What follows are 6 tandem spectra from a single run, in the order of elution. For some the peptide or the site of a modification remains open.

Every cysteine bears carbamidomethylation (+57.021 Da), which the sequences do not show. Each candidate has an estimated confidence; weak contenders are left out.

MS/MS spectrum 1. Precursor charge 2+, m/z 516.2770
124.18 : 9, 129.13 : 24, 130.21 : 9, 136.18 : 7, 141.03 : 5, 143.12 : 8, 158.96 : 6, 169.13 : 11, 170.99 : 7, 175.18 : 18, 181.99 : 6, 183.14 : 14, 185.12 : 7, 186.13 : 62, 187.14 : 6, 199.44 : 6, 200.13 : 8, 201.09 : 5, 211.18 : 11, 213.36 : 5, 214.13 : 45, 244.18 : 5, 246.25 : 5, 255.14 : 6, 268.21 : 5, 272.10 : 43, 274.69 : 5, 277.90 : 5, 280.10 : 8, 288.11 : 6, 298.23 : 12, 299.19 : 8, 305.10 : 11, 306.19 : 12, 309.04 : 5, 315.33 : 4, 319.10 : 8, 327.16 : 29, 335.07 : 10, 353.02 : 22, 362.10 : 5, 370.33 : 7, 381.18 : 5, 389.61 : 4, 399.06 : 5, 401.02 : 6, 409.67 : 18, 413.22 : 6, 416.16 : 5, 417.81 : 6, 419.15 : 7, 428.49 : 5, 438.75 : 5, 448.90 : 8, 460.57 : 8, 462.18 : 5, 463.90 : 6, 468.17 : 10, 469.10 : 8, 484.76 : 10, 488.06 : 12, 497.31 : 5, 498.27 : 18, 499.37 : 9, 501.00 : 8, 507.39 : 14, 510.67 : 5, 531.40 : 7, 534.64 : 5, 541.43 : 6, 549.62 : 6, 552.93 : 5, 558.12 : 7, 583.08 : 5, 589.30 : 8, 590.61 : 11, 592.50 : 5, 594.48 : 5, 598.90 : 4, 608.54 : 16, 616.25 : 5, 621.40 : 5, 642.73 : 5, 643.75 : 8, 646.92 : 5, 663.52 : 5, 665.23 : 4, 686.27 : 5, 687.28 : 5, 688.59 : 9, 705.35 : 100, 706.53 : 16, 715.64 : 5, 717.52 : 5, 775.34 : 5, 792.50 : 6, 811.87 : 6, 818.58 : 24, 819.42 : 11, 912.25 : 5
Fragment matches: 175.18 = y1 | 186.13 = a2 | 214.13 = b2 | 244.18 = y2-H2O | 327.16 = b3 | 594.48 = b6-H2O | 608.54 = y6 | 705.35 = y7 | 706.53 = y7 13C | 818.58 = y8 | 819.42 = y8 13C
Matches:
1) NVLPTSSASR (0.65)
2) other (0.35)
Observed mass: 1030.539 Da

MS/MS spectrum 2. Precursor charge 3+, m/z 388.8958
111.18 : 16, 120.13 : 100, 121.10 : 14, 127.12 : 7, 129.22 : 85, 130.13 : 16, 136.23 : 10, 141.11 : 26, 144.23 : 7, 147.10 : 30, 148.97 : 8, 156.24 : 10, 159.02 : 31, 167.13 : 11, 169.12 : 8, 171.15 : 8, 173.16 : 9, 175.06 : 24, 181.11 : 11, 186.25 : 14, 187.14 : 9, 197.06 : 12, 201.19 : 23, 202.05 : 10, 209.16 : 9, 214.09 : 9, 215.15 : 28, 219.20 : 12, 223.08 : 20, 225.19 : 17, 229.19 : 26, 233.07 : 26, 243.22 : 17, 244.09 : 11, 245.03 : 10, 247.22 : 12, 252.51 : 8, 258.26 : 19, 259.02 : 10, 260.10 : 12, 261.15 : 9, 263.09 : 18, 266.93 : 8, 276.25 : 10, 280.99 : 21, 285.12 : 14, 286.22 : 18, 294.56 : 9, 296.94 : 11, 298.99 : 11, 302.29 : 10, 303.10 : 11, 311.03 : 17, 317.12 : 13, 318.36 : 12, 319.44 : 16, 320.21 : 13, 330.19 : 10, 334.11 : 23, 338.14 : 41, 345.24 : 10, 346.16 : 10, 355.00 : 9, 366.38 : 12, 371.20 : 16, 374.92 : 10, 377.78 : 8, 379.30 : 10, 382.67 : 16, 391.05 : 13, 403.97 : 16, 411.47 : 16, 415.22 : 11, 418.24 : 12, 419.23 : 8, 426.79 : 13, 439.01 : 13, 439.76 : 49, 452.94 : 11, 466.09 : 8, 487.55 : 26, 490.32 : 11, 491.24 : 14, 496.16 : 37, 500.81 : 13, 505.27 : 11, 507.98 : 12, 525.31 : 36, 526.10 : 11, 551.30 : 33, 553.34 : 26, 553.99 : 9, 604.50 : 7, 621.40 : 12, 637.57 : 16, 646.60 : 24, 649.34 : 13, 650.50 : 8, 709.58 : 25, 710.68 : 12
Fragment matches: nothing assigned
Matches: unassigned
Observed mass: 1163.666 Da

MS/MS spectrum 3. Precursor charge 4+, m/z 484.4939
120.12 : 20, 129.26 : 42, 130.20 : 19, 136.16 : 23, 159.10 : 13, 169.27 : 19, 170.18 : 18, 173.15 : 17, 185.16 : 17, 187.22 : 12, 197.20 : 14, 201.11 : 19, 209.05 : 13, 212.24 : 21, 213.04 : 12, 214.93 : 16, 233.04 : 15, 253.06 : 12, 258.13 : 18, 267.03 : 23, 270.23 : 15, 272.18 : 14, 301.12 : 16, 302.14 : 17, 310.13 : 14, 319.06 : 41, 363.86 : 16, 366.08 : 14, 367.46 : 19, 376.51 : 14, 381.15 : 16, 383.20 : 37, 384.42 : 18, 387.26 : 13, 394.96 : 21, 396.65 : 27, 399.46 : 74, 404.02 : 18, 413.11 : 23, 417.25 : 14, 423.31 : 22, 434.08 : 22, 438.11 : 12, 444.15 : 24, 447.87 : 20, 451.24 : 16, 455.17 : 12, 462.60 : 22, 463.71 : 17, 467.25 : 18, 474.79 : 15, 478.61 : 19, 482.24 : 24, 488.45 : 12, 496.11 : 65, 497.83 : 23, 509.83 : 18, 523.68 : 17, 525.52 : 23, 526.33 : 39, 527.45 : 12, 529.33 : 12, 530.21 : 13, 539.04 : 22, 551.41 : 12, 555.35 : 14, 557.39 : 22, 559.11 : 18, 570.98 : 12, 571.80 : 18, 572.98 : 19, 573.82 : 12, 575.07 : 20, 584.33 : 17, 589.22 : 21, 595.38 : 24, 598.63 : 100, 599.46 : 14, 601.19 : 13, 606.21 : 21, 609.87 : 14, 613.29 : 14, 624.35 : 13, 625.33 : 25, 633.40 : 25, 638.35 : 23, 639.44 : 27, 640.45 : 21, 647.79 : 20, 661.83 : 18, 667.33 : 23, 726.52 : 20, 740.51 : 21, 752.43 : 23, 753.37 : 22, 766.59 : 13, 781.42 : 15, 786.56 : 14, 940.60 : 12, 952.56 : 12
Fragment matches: nothing assigned
Matches: no confident match
Observed mass: 1933.946 Da

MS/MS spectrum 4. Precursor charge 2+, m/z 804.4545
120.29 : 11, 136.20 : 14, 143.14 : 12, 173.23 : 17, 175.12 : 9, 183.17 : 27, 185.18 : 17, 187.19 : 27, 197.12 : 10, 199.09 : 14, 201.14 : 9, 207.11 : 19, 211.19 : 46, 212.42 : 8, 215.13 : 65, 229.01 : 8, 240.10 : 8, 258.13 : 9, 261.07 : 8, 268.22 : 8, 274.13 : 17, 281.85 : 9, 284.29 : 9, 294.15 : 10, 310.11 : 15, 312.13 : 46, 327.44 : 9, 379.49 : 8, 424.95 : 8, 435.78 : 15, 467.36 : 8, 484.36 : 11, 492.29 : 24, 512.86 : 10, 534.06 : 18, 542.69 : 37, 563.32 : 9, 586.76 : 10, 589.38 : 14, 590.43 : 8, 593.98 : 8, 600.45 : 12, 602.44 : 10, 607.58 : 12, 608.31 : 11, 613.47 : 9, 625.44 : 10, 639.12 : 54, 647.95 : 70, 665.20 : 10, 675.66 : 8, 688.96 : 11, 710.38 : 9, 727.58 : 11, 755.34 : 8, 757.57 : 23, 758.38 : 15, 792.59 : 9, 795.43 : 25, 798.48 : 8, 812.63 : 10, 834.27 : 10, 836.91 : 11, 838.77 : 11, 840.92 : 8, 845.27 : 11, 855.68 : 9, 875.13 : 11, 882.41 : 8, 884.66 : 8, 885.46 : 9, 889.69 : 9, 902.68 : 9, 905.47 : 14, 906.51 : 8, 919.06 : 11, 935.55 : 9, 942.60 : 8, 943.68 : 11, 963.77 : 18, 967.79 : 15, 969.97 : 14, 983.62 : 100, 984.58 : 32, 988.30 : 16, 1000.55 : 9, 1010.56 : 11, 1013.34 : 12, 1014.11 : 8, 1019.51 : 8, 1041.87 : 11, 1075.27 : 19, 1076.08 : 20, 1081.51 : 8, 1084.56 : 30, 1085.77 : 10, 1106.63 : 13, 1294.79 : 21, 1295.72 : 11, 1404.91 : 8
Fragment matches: 175.12 = y1 | 187.19 = a2 | 197.12 = b2-H2O | 215.13 = b2 | 379.49 = y7++ | 492.29 = y9++ | 542.69 = y10++ | 607.58 = b6-H2O | 625.44 = b6 | 639.12 = y12-H2O++ | 647.95 = y12++ | 757.57 = y7 | 758.38 = y7 13C | 795.43 = prec-H2O++ | 983.62 = y9 | 984.58 = y9 13C | 1084.56 = y10 | 1294.79 = y12 | 1295.72 = y12 13C
Matches:
1) TLVPLTPEPITAAER (0.75)
2) other (0.25)
Observed mass: 1606.894 Da

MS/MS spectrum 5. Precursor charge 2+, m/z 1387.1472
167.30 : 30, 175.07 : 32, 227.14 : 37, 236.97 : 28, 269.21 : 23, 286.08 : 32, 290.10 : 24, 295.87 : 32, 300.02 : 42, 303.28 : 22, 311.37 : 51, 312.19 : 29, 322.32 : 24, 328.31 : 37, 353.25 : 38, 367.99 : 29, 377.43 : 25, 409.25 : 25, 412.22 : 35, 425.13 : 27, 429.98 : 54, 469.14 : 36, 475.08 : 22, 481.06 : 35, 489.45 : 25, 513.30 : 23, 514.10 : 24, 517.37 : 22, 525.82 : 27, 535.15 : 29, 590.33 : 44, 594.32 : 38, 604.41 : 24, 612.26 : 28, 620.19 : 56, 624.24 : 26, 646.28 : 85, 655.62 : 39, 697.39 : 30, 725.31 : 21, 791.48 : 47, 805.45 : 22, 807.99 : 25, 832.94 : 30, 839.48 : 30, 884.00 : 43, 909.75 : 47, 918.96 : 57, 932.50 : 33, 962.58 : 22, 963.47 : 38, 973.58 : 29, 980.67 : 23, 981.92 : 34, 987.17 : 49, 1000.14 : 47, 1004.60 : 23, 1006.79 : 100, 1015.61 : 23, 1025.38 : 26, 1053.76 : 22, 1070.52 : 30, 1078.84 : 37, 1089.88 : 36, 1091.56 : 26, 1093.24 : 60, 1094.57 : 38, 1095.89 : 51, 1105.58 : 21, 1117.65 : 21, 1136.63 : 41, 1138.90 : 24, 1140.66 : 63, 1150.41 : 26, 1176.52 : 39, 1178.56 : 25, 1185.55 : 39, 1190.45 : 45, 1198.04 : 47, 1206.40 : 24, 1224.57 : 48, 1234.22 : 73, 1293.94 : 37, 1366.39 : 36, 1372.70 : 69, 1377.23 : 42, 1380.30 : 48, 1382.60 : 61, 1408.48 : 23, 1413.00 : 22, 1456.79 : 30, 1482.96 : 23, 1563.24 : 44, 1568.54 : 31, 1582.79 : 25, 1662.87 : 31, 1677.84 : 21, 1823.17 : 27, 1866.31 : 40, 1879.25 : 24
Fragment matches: nothing assigned
Matches: unassigned
Observed mass: 2772.280 Da

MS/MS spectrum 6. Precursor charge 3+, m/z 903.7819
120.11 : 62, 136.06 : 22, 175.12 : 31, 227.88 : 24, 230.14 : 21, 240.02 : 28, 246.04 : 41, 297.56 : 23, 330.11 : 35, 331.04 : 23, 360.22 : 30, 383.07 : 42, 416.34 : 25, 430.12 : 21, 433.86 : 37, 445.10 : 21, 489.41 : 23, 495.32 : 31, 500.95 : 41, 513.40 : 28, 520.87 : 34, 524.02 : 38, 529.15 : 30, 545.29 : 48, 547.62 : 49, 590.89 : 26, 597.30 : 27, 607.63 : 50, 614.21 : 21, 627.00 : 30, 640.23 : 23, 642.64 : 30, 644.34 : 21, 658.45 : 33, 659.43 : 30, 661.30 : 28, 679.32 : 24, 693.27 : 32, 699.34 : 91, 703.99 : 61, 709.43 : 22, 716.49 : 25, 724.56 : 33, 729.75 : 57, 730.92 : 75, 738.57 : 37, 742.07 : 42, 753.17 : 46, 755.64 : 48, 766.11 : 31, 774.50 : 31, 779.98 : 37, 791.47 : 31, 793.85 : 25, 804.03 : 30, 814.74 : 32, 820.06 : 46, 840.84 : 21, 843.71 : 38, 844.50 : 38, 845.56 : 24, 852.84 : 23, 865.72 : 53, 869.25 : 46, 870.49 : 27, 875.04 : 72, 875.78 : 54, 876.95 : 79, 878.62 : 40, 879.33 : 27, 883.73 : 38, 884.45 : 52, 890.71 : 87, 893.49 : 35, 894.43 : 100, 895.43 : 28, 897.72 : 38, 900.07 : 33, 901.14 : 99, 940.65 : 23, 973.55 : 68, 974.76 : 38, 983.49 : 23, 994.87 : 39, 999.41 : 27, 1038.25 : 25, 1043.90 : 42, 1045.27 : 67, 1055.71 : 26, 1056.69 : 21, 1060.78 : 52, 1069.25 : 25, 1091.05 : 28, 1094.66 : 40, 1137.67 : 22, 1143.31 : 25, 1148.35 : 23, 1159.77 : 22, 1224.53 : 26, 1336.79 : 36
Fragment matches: 120.11 = immonium F | 175.12 = y1 | 230.14 = b2 | 513.40 = b5 | 545.29 = y5 | 644.34 = b6 | 658.45 = y6 | 729.75 = y7 | 869.25 = b16++ | 973.55 = y9 | 1060.78 = b10 | 1159.77 = b11 | 1336.79 = y12
Matches:
1) QTVALMETEGVTLDFTEDAIDALAR (0.99)
Organism: Methylorubrum extorquens | Observed mass: 2708.324 Da | Residues whose order the peaks leave open: Q1-T2, V3-L5, E7-G10, T12-L13, D14-T16, E17-D18, D21-A24

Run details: The sample was taken from Methylorubrum extorquens PA1. Conditions of this sample: strain: PA1; material: bacterial cells. Cleavage enzyme: trypsin. Mass spectrometer Orbitrap Fusion, fragmentation HCD. Fragment tolerance: 0.5 m/z.